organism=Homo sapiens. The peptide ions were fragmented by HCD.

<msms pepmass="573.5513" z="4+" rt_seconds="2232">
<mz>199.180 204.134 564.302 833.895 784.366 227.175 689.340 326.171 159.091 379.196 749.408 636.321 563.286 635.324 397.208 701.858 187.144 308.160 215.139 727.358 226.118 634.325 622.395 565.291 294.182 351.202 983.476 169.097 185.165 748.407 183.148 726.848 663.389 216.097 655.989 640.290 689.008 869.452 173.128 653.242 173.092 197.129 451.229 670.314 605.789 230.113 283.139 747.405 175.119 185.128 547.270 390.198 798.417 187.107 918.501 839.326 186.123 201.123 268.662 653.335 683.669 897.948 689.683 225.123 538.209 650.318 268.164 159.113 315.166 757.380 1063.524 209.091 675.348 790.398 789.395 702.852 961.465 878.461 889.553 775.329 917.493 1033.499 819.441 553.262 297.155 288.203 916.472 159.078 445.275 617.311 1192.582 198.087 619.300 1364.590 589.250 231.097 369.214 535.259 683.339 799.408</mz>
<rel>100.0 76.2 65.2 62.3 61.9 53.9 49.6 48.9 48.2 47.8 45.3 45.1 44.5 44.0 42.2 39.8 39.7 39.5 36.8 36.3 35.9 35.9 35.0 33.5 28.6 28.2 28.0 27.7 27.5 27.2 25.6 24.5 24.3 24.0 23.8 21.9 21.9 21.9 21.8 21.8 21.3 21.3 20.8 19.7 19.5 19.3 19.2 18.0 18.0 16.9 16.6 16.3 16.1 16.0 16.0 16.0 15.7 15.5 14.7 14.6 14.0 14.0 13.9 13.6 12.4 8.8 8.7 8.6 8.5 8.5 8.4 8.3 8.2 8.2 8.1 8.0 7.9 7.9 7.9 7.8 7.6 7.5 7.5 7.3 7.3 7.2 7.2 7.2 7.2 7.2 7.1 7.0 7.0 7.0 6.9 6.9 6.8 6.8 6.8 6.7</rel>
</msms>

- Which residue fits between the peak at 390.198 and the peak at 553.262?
  The interval measures 163.064 and matches tyrosine (Y), residue mass 163.063.

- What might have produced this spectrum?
  ILVGNKVDLEGEREVSYGEGK, almost certain

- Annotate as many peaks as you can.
  - y2-H2O, 186.123
- y2-NH3, 187.107
- a2, 199.180
- y2, 204.134
- b2, 227.175
- y3-H2O, 315.166
- y4, 390.198
- y5-H2O, 535.259
- y5, 553.262
- y11 2+, 605.789
- y6, 640.290
- y18 3+, 655.989
- y12 2+, 670.314
- y19 3+, 689.008
- y19 3+ M+1, 689.340
- y13 2+, 726.848
- y14 2+, 784.366
- y15 2+, 833.895
- y16 2+, 897.948
- y18 2+, 983.476

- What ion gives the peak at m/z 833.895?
  m/z: 833.895 | Ion: y15 2+ | Description: the last 15 residues (VDLEGEREVSYGEGK), charge 2+